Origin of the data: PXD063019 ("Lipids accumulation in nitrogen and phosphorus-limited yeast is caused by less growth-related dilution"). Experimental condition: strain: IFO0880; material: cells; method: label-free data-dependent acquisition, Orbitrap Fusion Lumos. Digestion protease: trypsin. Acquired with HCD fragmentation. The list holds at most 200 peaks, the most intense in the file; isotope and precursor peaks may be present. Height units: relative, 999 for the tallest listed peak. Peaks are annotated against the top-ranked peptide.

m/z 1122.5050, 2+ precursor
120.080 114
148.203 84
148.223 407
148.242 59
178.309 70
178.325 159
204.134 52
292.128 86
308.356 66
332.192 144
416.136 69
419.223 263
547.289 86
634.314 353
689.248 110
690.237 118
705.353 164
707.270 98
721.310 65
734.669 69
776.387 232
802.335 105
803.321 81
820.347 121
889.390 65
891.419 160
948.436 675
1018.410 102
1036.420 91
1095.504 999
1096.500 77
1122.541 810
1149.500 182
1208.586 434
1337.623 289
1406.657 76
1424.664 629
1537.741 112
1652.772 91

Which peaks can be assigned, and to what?
120.08 is immonium F | 204.13 is y2 | 292.13 is b3 | 332.19 is y4 | 419.22 is y5 | 634.31 is y7 | 689.25 is b7-H2O | 690.24 is b7-NH3 | 705.35 is y8 | 776.39 is y9 | 802.34 is b8-H2O | 803.32 is b8-NH3 | 820.35 is b8 | 891.42 is y10 | 948.44 is y11 | 1018.41 is b10-H2O | 1036.42 is b10 | 1095.50 is y12 | 1096.50 is y12 M+1 | 1149.50 is b11 | 1208.59 is y13 | 1337.62 is y14 | 1406.66 is y15-H2O | 1424.66 is y15 | 1537.74 is y16 | 1652.77 is y17

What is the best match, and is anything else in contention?
SGFADNDLSEIFGDAASQSGAGK
Certainty: firm
Close rivals: n/a

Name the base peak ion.
The annotation at m/z 1095.504 is y12, which stands for the last 12 residues (FGDAASQSGAGK), charge 1+.

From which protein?
RHTO0S08e03114g1_1 (RHTO0S_08e03114g, A0A061B1B0, Rhodotorula toruloides), residues 315 to 337 (other genes whose proteins hold it: 2).